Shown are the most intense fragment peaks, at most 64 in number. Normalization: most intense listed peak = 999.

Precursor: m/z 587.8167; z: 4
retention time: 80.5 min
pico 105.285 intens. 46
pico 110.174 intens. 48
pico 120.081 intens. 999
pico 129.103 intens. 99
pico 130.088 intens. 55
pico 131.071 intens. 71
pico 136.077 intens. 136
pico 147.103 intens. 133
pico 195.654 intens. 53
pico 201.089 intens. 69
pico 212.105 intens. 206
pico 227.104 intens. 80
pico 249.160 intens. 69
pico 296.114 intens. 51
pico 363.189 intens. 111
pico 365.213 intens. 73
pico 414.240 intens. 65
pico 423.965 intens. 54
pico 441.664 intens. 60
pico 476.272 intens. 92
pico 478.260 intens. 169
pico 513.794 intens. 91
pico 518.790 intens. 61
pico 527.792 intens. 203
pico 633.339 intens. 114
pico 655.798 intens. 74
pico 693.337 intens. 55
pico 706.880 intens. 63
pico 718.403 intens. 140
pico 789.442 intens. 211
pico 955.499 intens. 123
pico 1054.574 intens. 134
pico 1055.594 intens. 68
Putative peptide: RKFPEAPEVPNFFAEILTDK (confidence 90%)
Modifications: none | Molecular formula: C110H166N26O31 | Cleavages seen: 9 of 19 | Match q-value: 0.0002 | Observed mass: 2347.238 Da
Peak identities:
- y3, 363.19
- y4, 476.27
- y6, 718.40
- y7, 789.44
- b6++, 365.21
- b8, 955.50
- b8++, 478.26
- b9, 1054.57
- b9++, 527.79
- b11++, 633.34
- b12++, 706.88
- y1-H2O, 129.10
- y1-NH3, 130.09
- b9-H2O++, 518.79
- int EA, 201.09
- int PN, 212.11
- int PE, 227.10
- imm(F), 120.08

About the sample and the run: The material is from Saccharomyces cerevisiae. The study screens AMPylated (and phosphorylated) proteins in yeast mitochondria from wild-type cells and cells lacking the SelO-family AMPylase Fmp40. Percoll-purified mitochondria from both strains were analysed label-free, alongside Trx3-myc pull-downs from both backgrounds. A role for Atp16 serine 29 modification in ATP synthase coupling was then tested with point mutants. The sample: material: mitochondria; genotype: fmp40 deletion; method: Orbitrap Exploris 480, DDA positive mode. Cleavage enzyme: trypsin. Fragmentation technique: HCD.